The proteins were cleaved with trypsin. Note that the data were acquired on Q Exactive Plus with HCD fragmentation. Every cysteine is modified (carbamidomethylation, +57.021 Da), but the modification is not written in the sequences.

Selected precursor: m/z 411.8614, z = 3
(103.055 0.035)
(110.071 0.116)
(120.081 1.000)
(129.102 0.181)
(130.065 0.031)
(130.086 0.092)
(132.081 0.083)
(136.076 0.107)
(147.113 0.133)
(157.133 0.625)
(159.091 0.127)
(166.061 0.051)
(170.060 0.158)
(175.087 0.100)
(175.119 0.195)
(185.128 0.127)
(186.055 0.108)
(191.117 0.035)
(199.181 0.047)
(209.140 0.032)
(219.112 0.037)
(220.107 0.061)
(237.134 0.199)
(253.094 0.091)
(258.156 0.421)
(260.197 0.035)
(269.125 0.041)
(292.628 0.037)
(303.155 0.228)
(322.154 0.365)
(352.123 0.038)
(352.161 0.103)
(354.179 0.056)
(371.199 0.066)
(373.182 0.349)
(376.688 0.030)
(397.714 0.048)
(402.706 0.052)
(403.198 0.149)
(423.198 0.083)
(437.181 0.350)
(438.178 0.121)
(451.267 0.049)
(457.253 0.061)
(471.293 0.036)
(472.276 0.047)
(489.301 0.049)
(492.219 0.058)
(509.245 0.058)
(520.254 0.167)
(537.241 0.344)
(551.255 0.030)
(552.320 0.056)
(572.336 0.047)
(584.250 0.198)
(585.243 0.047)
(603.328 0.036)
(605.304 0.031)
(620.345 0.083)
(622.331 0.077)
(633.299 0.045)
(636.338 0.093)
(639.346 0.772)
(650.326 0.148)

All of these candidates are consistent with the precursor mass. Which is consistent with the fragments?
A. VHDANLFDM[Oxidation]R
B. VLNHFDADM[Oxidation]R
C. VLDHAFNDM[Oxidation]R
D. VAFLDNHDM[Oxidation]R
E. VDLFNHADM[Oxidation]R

Answer: A (VHDANLFDM[Oxidation]R).

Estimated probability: 99%
Marked peaks: 120.081 F immonium; 258.156 y2-CH4SO; 322.154 y2; 437.181 y3; 373.182 y3-CH4SO; 537.241 b5; 237.134 b2; 584.250 y4; 175.119 y1; 520.254 y4-CH4SO; 650.326 b6; 110.071 H immonium; 352.161 b3; 423.198 b4; 622.331 a6; 509.245 a5; 633.299 b6-NH3; 269.125 b5++; 292.628 y4++; 209.140 a2